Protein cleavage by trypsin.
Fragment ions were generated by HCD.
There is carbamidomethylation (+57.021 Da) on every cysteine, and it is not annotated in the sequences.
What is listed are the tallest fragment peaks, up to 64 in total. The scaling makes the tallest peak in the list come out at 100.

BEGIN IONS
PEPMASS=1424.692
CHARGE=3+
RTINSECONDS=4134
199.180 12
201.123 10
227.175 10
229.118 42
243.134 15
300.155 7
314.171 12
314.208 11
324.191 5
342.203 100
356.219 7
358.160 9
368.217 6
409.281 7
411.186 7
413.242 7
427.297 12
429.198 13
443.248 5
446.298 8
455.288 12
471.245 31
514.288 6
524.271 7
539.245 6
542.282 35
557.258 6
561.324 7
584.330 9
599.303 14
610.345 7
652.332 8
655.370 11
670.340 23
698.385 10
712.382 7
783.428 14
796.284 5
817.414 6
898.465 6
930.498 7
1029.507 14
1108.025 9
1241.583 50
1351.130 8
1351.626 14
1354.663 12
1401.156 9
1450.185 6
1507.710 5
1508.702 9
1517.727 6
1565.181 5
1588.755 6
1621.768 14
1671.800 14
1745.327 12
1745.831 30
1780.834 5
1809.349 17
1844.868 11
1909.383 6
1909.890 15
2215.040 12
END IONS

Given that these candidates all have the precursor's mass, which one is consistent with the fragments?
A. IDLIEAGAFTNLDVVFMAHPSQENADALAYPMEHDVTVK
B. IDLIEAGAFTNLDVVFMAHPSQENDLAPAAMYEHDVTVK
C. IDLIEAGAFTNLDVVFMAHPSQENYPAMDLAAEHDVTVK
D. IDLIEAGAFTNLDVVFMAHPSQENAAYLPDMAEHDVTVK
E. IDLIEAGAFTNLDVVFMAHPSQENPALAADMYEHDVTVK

Answer: D
Compare the matched b and y ions: 24 for A, 23 for B, 25 for C, 28 for D and 23 for E.

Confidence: confident, 99%
What each peak is:
y4 446.298
y5 561.324
y6 698.385
y8 898.465
y9 1029.507
y11 1241.583
y12 1354.663
y13 1517.727
y14 1588.755
y20 2215.040
y20^2+ 1108.025
y24^2+ 1351.130
y26^2+ 1450.185
y27^2+ 1507.710
y30^2+ 1671.800
y31^2+ 1745.327
y32^2+ 1780.834
y33^2+ 1809.349
y34^2+ 1844.868
y35^2+ 1909.383
b2 229.118
b3 342.203
b4 455.288
b5 584.330
b6 655.370
b7 712.382
b8 783.428
b9 930.498
b3-H2O 324.191
a2 201.123
a3 314.208
internal LI-CO 199.180
internal LI 227.175
internal IE 243.134
internal IEA 314.171
internal LIE 356.219
internal DLIE 471.245
y24^2+ isotope 1351.626
y31^2+ isotope 1745.831
y35^2+ isotope 1909.890